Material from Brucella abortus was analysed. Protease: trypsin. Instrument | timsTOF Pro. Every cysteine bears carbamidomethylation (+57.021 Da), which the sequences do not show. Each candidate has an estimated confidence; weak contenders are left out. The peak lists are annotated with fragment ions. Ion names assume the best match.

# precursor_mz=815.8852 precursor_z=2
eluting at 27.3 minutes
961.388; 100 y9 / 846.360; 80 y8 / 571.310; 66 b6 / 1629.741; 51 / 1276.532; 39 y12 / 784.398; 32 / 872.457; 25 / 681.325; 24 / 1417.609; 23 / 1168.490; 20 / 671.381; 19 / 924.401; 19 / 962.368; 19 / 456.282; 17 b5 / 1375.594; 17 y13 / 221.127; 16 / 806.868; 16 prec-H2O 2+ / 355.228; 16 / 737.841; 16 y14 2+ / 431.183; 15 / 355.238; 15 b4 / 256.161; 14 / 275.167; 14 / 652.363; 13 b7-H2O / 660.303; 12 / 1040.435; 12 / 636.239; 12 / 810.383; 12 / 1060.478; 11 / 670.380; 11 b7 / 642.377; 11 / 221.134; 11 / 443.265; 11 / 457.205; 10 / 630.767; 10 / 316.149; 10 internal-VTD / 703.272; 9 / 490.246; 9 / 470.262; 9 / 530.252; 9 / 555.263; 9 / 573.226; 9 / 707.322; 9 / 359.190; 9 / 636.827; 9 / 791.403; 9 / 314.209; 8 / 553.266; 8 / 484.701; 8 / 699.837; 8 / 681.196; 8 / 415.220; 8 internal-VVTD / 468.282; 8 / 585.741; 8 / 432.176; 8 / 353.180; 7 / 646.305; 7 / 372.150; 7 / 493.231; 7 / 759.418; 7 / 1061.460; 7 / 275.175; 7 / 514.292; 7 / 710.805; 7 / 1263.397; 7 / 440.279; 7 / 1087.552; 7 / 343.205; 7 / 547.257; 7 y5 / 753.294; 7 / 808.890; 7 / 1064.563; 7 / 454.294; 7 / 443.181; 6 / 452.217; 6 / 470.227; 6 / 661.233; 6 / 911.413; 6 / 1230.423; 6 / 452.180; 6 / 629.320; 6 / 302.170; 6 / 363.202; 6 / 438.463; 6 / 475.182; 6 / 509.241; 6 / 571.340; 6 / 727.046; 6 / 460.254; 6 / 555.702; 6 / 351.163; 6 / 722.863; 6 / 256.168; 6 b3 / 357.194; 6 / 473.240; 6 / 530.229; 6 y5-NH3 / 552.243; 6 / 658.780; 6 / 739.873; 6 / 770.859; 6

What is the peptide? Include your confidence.
1. GVVVTDVDPDSDAADR (confidence 0.99)

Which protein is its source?
Probable periplasmic serine endoprotease DegP-like (htrA, P0C114), residues 441 to 456.